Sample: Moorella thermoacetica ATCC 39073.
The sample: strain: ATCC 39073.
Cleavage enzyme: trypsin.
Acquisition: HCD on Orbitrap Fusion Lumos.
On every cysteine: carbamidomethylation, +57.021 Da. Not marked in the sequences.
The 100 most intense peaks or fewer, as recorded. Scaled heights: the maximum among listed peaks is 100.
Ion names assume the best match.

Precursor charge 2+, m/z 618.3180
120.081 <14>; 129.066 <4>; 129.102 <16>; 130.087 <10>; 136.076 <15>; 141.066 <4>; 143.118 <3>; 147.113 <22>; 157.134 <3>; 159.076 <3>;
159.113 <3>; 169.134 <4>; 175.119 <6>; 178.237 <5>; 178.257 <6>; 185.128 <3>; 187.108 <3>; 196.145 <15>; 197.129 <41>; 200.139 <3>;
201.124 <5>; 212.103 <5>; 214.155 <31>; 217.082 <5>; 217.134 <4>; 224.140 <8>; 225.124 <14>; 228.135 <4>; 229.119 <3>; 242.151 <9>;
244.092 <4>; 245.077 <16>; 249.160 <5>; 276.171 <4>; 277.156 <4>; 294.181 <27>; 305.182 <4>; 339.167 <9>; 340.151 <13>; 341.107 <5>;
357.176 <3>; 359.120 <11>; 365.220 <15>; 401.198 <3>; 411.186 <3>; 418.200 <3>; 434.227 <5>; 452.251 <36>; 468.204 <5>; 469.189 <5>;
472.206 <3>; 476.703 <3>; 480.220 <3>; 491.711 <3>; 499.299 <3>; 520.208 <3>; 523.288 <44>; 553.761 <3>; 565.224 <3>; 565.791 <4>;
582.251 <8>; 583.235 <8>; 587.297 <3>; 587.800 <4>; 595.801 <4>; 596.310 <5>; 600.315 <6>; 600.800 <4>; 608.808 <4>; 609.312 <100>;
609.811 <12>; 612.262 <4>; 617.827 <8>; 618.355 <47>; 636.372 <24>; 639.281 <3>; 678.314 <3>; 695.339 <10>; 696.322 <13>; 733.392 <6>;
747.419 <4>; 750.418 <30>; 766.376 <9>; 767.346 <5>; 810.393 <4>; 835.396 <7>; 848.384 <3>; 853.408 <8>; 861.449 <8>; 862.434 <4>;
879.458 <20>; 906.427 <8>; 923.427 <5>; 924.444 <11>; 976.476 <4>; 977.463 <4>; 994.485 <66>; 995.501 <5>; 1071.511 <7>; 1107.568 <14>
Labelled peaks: 609.312: precursor-H2O²⁺, 994.485: y9, 523.288: y5, 452.251: y4, 214.155: a2, 750.418: y7, 294.181: y2, 636.372: y6, 147.113: y1, 879.458: y8, 129.102: y1-H2O, 245.077: internal DE, 365.220: y3, 1107.568: y10, 225.124: b2-NH3, 120.081: imm. F, 340.151: b3-NH3, 696.322: b6-NH3, 609.811: precursor-H2O²⁺ isotope, 924.444: b9-H2O, 359.120: internal DEN, 130.087: y1-NH3, 695.339: b6-H2O, 339.167: b3-H2O, 766.376: b7-H2O, 242.151: b2, 582.251: b5-H2O, 224.140: b2-H2O, 853.408: b8-H2O, 861.449: y8-H2O, 583.235: b5-NH3, 1071.511: b10-H2O, 733.392: y7-NH3, 469.189: b4-NH3, 341.107: internal DEN-H2O, 217.082: internal DE-CO, 468.204: b4-H2O, 201.124: internal LD-CO, 862.434: y8-NH3, 244.092: internal EN, 977.463: y9-NH3, 976.476: y9-H2O, 277.156: y2-NH3, 276.171: y2-H2O, 228.135: internal NL, 141.066: internal AS-H2O, 472.206: internal LDEN, 229.119: internal LD, 200.139: internal NL-CO, 157.134: internal LA-CO, 357.176: b3, 185.128: internal LA, 159.076: internal AS
Possible peptides:
1) QLDENLASAFK (99%)
PTMs: none
Elemental formula: C54H86N14O19
Monoisotopic mass: 1234.6194 Da
Share of listed intensity explained: 71%
Backbone bonds with an ion: 10 of 10
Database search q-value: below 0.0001
Protein match: Uncharacterized protein (Moth_1668, Q2RHW9)
Protein positions: 185-195
Taxon: Moorella thermoacetica
Precursor neutral mass: 1234.621 Da